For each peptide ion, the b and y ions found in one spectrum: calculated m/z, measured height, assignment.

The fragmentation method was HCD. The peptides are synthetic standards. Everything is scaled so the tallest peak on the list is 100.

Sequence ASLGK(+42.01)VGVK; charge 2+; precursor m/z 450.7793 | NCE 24
147.11	6	y1
159.08	20	b2
246.18	2	y2
272.16	1	b3
303.20	10	y3
315.20	1	y6^2
329.18	1	b4
371.74	60	y7^2
402.27	10	y4
415.26	15	y8^2
499.29	2	b5
572.38	9	y5
598.36	1	b6
629.40	100	y6
742.48	48	y7
754.45	2	b8
829.51	11	y8

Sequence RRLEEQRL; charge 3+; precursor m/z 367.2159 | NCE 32
132.10	16	y1
157.11	42	b2^2
278.17	52	b4^2
288.20	23	y2
342.69	87	b5^2
406.72	100	b6^2
416.26	68	y3
472.27	23	y7^2
545.30	74	y4
674.35	61	y5
787.43	23	y6
812.44	10	b6

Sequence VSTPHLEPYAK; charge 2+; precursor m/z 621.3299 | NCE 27
147.11	20	y1
187.11	5	b2
218.15	6	y2
429.23	21	y7^2
477.76	100	y8^2
478.27	34	y4
522.27	4	b5
528.28	22	y9^2
571.80	14	y10^2
607.31	5	y5
720.39	12	y6
764.39	10	b7
857.45	8	y7
954.50	29	y8
1024.51	6	b9
1055.55	5	y9
1095.55	15	b10

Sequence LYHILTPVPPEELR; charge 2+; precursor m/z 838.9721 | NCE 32
175.12	4	y1
288.20	8	y2
414.21	100	b3
417.25	4	y3
527.30	30	b4
640.38	13	b5
643.34	2	y5
700.90	5	y12^2
740.39	21	y6
741.43	14	b6
838.48	1	b7
839.46	10	y7
936.51	68	y8
1037.56	34	y9
1150.65	44	y10
1263.73	15	y11
1400.79	1	y12

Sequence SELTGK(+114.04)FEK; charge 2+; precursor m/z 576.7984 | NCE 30
147.11	9	y1
217.08	100	b2
276.16	4	y2
330.17	16	b3
412.22	4	y6^2
423.22	13	y3
431.21	7	b4
468.76	19	y7^2
533.28	2	y8^2
665.36	8	y4
722.38	54	y5
730.37	1	b6
823.43	89	y6
936.51	58	y7
1006.48	2	b8
1065.56	1	y8

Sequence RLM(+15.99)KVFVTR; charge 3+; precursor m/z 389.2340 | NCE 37
175.12	46	y1
209.12	2	b3^2
261.66	1	y4^2
270.19	20	b2
276.17	22	y2
322.70	3	b5^2
375.24	39	y3
417.23	13	b3
522.30	100	y4
545.32	15	b4
621.37	18	y5
644.39	1	b5
749.47	2	y6

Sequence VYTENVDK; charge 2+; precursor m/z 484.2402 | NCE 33
147.11	27	y1
262.14	22	y2
263.14	17	b2
361.21	13	y3
364.19	1	b3
475.25	26	y4
604.29	15	y5
607.27	5	b5
705.34	100	y6
706.34	26	b6
868.40	39	y7

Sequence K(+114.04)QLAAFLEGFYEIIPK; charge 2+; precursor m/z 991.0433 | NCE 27
147.11	4	y1
244.17	100	y2
357.25	22	y3
371.20	35	b2
470.33	5	y4
484.29	49	b3
555.32	29	b4
599.38	8	y5
626.36	40	b5
691.86	3	b11^2
756.38	22	b12^2
762.44	6	y6
773.43	26	b6
812.92	8	b13^2
886.51	20	b7
966.53	30	y8
1015.56	23	b8
1072.58	5	b9
1095.57	31	y9
1208.66	28	y10
1219.65	12	b10
1355.72	43	y11
1382.71	9	b11
1426.76	46	y12
1497.80	42	y13
1511.75	10	b12
1610.88	32	y14
1624.84	17	b13
1737.92	32	b14
1738.94	17	y15

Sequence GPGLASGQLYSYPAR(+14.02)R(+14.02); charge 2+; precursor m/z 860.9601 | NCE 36
155.08	40	b2
189.13	100	y1
212.10	86	b3
325.19	23	b4
396.22	18	b5
483.26	4	b6
527.34	12	y4
619.84	12	y10^2
663.35	17	y11^2
668.34	5	b8
698.87	14	y12^2
755.41	4	y13^2
777.44	14	y6
781.42	5	b9
783.92	15	y14^2
832.45	14	y15^2
940.50	12	y7
944.48	5	b10
1238.66	5	y10
1325.70	12	y11
1396.73	15	y12
1532.79	12	b15

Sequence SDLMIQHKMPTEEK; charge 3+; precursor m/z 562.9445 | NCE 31
147.11	16	y1
203.07	41	b2
276.16	17	y2
302.15	8	y5^2
316.15	33	b3
431.72	3	y7^2
447.19	6	b4
500.25	24	y8^2
506.25	6	y4
542.77	3	b9^2
560.27	2	b5
564.28	11	y9^2
591.29	1	b10^2
603.30	47	y5
620.82	68	y10^2
686.34	100	y11^2
706.34	3	b12^2
734.34	27	y6
742.88	77	y12^2
800.40	18	y13^2
825.39	1	b7
862.43	16	y7
953.49	2	b8
999.49	20	y8
1084.53	1	b9
1127.55	5	y9
1240.64	3	y10

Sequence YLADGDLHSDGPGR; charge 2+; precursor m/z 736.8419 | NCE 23
175.12	6	y1
277.15	30	b2
329.19	4	y3
348.19	9	b3
386.21	58	y4
419.71	5	y8^2
463.22	21	b4
501.24	8	y5
505.74	42	y10^2
563.25	27	y11^2
588.27	32	y6
598.77	100	y12^2
635.27	11	b6
655.31	26	y13^2
725.33	41	y7
748.35	6	b7
838.42	22	y8
885.41	22	b8
953.44	7	y9
972.44	7	b9
1010.47	37	y10
1087.47	47	b10
1125.49	21	y11
1144.49	3	b11
1196.53	36	y12
1298.56	3	b13